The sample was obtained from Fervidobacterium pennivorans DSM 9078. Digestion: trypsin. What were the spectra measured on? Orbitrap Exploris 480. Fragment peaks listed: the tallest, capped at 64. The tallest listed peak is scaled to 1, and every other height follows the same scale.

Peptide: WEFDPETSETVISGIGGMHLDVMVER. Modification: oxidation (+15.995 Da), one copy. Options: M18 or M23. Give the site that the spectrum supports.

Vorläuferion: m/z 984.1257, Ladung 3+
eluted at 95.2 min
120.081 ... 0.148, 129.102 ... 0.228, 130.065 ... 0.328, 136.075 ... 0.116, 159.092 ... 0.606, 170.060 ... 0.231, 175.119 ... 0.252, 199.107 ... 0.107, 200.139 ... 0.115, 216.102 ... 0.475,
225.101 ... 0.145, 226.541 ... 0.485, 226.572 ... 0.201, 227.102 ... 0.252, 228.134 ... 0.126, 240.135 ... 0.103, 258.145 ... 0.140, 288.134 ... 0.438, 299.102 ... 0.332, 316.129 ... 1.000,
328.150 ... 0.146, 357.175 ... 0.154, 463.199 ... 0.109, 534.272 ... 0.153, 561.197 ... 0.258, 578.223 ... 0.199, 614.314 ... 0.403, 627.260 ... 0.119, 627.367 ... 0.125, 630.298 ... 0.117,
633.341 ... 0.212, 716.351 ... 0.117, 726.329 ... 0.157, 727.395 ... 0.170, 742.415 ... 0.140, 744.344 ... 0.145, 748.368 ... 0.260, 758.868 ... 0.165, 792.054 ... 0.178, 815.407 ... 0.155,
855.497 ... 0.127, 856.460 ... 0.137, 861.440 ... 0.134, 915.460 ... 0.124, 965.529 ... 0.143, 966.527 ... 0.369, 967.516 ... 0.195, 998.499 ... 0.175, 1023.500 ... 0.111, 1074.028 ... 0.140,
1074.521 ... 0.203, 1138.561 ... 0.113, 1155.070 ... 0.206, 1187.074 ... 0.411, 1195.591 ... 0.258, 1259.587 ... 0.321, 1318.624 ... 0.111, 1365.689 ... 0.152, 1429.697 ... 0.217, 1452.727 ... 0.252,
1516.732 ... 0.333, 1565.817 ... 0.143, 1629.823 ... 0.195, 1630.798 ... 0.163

Answer: M18 (WEFDPETSETVISGIGGM(ox)HLDVMVER). y5 at 633.341, y6 at 748.368 and y8 at 998.499: consistent with M18, not with M23.

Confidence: high
Peak assignments: immonium F = 120.081 | immonium W = 159.092 | y1 = 175.119 | internal PE-28 = 199.107 | internal PE = 227.102 | internal GIG = 228.134 | internal ISG-18 = 240.135 | internal ISG = 258.145 | a2 = 288.134 | b2 = 316.129 | internal PET = 328.150 | b3 = 463.199 | y4 = 534.272 | b4 = 578.223 | y11^2 = 630.298 | y5 = 633.341 | y6 = 748.368 | y14^2 = 758.868 | y15^2 = 815.407 | y7 = 861.440 | y17^2 = 915.460 | y8 = 998.499 | y19^2 = 1023.500 | y20^2 = 1074.028 | y20^2 13C = 1074.521 | y21^2 = 1138.561 | y22-64^2 = 1155.070 | y22^2 = 1187.074 | y11-64 = 1195.591 | y11 = 1259.587 | y13-64 = 1365.689 | y13 = 1429.697 | y14-64 = 1452.727 | y14 = 1516.732 | y15-64 = 1565.817 | y15 = 1629.823